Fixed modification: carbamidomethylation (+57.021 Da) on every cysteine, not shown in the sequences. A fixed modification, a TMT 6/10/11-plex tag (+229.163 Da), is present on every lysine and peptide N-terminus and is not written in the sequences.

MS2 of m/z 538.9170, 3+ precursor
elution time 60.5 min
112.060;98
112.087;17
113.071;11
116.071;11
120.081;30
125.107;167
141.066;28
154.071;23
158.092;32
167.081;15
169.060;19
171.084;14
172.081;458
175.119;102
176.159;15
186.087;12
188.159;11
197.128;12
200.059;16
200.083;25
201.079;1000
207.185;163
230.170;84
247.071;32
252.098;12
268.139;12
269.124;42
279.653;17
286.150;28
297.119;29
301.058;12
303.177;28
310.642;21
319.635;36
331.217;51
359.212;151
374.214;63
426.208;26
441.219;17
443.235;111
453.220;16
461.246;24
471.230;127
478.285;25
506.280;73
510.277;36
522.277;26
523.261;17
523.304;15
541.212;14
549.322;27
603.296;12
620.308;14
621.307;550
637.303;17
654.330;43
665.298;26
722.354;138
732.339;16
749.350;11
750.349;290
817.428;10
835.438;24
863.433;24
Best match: EFDELNPS[Phospho]AQR, almost certain
Elemental formula: C63[13C]4H105N17[15N]O26P | Calculated mass: 1613.7290 Da | Precursor error: +0.1 ppm | Cleavages seen: 10 of 10 | Residues whose order the peaks leave open: none
Assigned peaks: imm R-NH3 112.087, imm F 120.081, y1-NH3 158.092, y1 175.119, intact tag 230.170, y2-NH3 286.150, y2 303.177, y5++ 319.635, a1 331.217, b1 359.212, y3 374.214, y4-H3PO4 443.235, a2 478.285, b2 506.280, y4 541.212, b3-H2O 603.296, b3 621.307, y6-H3PO4 654.330, a4 722.354, b4-H2O 732.339, b4 750.349, a5 835.438, b5 863.433

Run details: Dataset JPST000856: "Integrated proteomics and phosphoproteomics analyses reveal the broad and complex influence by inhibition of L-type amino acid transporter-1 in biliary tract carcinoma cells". This sample is of Homo sapiens origin. The sample: strain: KKU-100; material: biliary tract cancer cells; extract: IMAC phosphopeptide enrichment. Digestion of the proteins employed trypsin. Measured on Q Exactive.